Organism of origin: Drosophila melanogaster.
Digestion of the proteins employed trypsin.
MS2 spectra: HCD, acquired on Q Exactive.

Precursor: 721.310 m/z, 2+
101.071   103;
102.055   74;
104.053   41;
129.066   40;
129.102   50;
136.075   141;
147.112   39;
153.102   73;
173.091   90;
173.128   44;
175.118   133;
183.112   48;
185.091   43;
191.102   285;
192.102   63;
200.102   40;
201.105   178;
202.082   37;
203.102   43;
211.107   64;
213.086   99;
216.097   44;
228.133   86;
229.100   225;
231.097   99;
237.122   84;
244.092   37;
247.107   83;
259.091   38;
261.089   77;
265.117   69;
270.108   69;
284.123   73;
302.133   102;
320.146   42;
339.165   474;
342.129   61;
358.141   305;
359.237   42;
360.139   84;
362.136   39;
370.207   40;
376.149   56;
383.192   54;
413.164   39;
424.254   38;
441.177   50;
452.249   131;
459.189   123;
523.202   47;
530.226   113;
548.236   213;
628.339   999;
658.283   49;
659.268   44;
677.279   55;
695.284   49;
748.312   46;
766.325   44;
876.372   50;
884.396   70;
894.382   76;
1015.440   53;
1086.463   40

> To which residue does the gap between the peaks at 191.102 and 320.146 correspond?
The separation is 129.044, consistent with glutamate (E) at residue mass 129.043.

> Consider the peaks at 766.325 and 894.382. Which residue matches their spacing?
The spacing comes out at 128.057. That corresponds to glutamine (Q), residue mass 128.059.

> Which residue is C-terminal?
The residue is alanine (A).

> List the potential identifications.
YTEETAAQPMETA - 0.99

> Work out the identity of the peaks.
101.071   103 [immonium Q];
102.055   74 [immonium E];
104.053   41 [immonium M];
129.066   40 [?];
129.102   50 [?];
136.075   141 [immonium Y];
147.112   39 [?];
153.102   73 [?];
173.091   90 [y2-H2O];
173.128   44 [?];
175.118   133 [?];
183.112   48 [?];
185.091   43 [?];
191.102   285 [y2];
192.102   63 [?];
200.102   40 [?];
201.105   178 [?];
202.082   37 [?];
203.102   43 [?];
211.107   64 [?];
213.086   99 [?];
216.097   44 [?];
228.133   86 [?];
229.100   225 [?];
231.097   99 [?];
237.122   84 [a2];
244.092   37 [?];
247.107   83 [b2-H2O];
259.091   38 [?];
261.089   77 [?];
265.117   69 [b2];
270.108   69 [?];
284.123   73 [?];
302.133   102 [y3-H2O];
320.146   42 [y3];
339.165   474 [?];
342.129   61 [TEE-H2O internal];
358.141   305 [PME internal];
359.237   42 [?];
360.139   84 [TEE internal];
362.136   39 [MET internal];
370.207   40 [?];
376.149   56 [b3-H2O];
383.192   54 [?];
413.164   39 [?];
424.254   38 [?];
441.177   50 [?];
452.249   131 [?];
459.189   123 [PMET internal];
523.202   47 [b4];
530.226   113 [y5-H2O];
548.236   213 [y5];
628.339   999 [?];
658.283   49 [y6-H2O];
659.268   44 [y6-NH3];
677.279   55 [b6-H2O];
695.284   49 [b6];
748.312   46 [b7-H2O];
766.325   44 [b7];
876.372   50 [b8-H2O];
884.396   70 [?];
894.382   76 [b8];
1015.440   53 [?];
1086.463   40 [?]

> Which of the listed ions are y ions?
y2, y3 and y5.